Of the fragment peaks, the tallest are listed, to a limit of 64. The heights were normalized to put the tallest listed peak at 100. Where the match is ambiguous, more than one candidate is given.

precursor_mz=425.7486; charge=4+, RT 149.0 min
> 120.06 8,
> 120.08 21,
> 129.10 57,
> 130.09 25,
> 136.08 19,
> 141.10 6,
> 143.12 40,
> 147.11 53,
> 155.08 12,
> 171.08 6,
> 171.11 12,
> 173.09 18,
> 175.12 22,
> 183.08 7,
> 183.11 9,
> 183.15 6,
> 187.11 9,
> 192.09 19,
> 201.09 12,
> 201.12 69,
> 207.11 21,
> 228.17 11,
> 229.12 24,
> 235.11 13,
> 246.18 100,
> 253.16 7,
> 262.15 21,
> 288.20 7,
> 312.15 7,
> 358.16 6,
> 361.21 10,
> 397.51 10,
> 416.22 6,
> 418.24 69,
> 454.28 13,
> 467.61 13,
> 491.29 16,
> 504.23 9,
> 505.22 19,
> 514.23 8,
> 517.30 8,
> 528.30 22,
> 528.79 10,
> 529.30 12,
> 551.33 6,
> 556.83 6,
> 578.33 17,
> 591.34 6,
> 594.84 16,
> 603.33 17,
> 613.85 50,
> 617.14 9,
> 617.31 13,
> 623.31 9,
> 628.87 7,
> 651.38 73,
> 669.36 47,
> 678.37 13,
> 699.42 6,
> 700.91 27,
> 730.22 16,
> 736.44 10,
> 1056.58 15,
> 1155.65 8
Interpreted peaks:
147.11 → y1 +K
246.18 → y2 +V
603.33 → y5 +LED
594.84 → y9++
700.91 → y11++ +IV
467.61 → y11+++
736.44 → y12++ +A
491.29 → y12+++
229.12 → b2 +VE
129.10 → y1-H2O
130.09 → y1-NH3
228.17 → y2-H2O
651.38 → b6-NH3
201.12 → a2
358.16 → internal LED
120.08 → imm(F)
Potential peptides:
* VEAIVRPFK(+57.02)LEDVK: fair, 70%
* anything else: speculative, 30%
Precursor neutral mass: 1698.965 Da

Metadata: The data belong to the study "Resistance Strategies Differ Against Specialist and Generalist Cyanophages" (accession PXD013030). Proteins were cut into peptides with trypsin. Instrument: Q Exactive; fragmentation: HCD.